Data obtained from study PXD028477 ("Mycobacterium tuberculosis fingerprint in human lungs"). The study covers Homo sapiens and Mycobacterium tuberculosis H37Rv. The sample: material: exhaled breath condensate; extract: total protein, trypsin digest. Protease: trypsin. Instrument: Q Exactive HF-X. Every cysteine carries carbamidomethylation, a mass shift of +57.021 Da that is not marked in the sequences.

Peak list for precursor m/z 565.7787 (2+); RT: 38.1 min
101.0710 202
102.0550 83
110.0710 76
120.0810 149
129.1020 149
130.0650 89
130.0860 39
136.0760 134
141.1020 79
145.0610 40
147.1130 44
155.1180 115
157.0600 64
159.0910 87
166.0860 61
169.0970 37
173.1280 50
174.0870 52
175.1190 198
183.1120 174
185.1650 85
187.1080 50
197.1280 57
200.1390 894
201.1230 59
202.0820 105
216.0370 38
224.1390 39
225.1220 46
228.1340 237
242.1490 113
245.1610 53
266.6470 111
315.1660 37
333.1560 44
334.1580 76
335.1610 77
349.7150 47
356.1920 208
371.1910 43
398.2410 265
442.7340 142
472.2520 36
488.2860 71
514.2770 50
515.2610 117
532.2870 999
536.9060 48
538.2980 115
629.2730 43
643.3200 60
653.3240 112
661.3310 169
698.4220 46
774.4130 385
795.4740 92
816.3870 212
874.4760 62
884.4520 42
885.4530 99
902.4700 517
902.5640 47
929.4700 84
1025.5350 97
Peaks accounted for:
y_1 +R: 175.1190
y_4 +SYI: 538.2980
y_5 +D: 653.3240
y_6 +Y: 816.3870
y_7 +L: 929.4700
b_2 +NS: 202.0820
b_3 +L: 315.1660
a_2: 174.0870
imm(Y): 136.0760
Rank 1: NSLYDSYIR (prob. 90%)
Mods: none | Precursor error: +2.2 ppm | Matched intensity: 13% | Bond coverage: 5 of 8 | Observed mass: 1129.543 Da
Probable co-eluting peptide: NIQLEPPYR, charge 2, m/z 565.31; its peaks: b_2 228.1340, b_3 356.1920, y_4 532.2870, y_5 661.3310, y_6 774.4130, y_7 902.4700